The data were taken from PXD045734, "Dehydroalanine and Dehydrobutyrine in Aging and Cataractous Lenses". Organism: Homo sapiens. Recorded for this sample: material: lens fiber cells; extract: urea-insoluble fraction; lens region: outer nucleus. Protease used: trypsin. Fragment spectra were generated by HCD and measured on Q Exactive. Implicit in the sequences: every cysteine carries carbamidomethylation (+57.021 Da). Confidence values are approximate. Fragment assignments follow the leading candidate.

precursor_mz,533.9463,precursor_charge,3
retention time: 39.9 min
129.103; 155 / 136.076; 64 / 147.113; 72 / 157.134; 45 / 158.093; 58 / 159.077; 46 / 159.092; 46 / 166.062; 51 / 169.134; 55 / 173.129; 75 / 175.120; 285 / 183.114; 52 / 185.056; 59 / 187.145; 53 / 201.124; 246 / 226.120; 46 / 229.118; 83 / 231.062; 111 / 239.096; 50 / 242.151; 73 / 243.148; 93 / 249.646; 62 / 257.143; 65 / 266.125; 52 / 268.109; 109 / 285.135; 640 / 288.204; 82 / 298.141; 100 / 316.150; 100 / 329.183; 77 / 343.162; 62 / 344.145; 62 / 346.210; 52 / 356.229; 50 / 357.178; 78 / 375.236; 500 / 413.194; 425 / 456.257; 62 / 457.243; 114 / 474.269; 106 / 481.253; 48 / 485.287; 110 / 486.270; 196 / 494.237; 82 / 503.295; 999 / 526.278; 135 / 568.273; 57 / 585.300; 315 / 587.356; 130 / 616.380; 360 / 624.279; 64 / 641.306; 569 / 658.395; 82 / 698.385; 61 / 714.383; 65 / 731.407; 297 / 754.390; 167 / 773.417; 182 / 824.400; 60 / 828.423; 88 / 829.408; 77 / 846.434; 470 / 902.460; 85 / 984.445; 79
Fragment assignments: 175.120 (y1), 288.204 (y2), 375.236 (y3), 503.295 (y4), 616.380 (y5), 731.407 (y6), 846.434 (y7), 285.135 (b2), 413.194 (b3), 526.278 (b4), 641.306 (b5), 754.390 (b6), 984.445 (b8), 158.093 (y1-NH3), 485.287 (y4-H2O), 486.270 (y4-NH3), 243.148 (y4-H2O++), 714.383 (y6-NH3), 828.423 (y7-H2O), 829.408 (y7-NH3), 624.279 (b5-NH3), 257.143 (a2), 173.129 (internal SI-CO), 183.114 (internal SI-H2O), 201.124 (internal SI), 229.118 (internal LD), 231.062 (internal DD), 242.151 (internal QL), 266.125 (internal HQ), 329.183 (internal LQS), 344.145 (internal DID), 357.178 (internal QLD), 494.237 (internal HQLD)
What it could be:
1. FHQLDIDDLQSIR: very strong
PTMs: none
Formula: C70H110N20O23
Intensity explained: 73%
Bonds covered: 11 of 12
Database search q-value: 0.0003
Neutral mass: 1598.817 Da
Residues whose order the peaks leave open: F1-H2